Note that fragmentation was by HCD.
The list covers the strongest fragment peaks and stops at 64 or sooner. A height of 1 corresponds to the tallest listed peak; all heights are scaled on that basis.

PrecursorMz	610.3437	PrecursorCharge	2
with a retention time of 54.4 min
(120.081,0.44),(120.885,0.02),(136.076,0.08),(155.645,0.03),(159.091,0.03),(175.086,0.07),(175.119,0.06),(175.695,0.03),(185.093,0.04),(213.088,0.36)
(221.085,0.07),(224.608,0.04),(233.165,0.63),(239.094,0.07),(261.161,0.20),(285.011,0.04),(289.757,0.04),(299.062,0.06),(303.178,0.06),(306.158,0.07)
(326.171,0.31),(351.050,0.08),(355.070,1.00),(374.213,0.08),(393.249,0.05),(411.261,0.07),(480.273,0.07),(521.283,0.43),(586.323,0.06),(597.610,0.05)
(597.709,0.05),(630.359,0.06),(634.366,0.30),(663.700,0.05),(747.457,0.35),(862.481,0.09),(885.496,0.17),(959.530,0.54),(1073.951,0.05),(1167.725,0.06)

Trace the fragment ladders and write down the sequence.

The precursor, m/z 610.3437 with charge state 2+, has neutral mass 1218.673 Da.

From the C-terminus, the y series, with water plus one proton (19.018) as its origin:
y1 175.119: +156.101 = R
y2 303.178: +128.059 = Q
y3 374.213: +71.035 = A
y4 521.283: +147.070 = F
y5 634.366: +113.083 = L/I
y6 747.457: +113.091 = L/I
y7 862.481: +115.024 = D
y8 959.530: +97.049 = P
Step from the final y ion to the whole peptide (MH+): 260.15 = maybe F + L/I; order not shown

The b series goes from the N-terminus, and its starting value is a proton (1.007):
b2 261.161: +260.154 = maybe F + L/I; order not shown
b 586.323: +325.162 = a gap (residues unknown)

Sequence with mass gaps: <gap 260.154>PDLLFAQR. L is written for L/I.

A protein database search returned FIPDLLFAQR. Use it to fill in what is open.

FI accounts for the 260.154 gap (calc. 260.152).
Total: 1218.676 Da calculated, 1218.673 Da from the precursor.

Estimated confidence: very strong, 99%
Fragment annotation: {"233.165": "a2", "959.530": "y8", "120.081": "imm(F)", "521.283": "y4", "213.088": "internal PD", "747.457": "y6", "326.171": "internal IPD", "634.366": "y5", "261.161": "b2", "862.481": "y7", "374.213": "y3", "480.273": "y8++", "586.323": "b5", "175.119": "y1", "303.178": "y2", "185.093": "internal PD-CO"}